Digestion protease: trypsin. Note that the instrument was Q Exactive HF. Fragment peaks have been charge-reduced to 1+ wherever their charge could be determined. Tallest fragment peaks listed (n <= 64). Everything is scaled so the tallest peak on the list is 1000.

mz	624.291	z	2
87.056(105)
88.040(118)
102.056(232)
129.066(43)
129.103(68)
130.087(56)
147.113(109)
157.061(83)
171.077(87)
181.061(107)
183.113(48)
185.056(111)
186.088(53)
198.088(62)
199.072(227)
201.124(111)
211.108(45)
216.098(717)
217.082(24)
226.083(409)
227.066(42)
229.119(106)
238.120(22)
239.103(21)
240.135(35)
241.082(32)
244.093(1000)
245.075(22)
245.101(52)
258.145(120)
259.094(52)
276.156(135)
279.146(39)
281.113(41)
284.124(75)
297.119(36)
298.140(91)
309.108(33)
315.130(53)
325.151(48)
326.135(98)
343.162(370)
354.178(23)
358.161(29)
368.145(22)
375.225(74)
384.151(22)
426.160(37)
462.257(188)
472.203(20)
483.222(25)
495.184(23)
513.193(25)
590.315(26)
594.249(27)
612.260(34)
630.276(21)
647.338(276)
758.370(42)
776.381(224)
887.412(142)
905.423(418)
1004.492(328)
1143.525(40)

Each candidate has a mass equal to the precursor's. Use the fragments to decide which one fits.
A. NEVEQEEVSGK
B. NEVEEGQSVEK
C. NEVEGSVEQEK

B; NEVEEGQSVEK.

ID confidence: 0.99
Annotation: b2 = 244.093, a2 = 216.098, y8 = 905.423, b2-H2O = 226.083, b3 = 343.162, y9 = 1004.492, y6 = 647.338, imm. E = 102.056, y7 = 776.381, y4 = 462.257, y8-H2O = 887.412, y2 = 276.156, y2-H2O = 258.145, int(EV-CO) = 201.124, y1 = 147.113, int(EV) = 229.119, a1 = 87.056, b3-NH3 = 326.135, y3 = 375.225, y1-H2O = 129.103, y1-NH3 = 130.087, int(GQ) = 186.088, int(EGQ) = 315.130, int(EE) = 259.094, b3-H2O = 325.151, int(EV-H2O) = 211.108, y7-H2O = 758.370, b2-NH3 = 227.066, int(EGQ-H2O) = 297.119, int(EE-H2O) = 241.082, int(EVE) = 358.161, y5 = 590.315, b4 = 472.203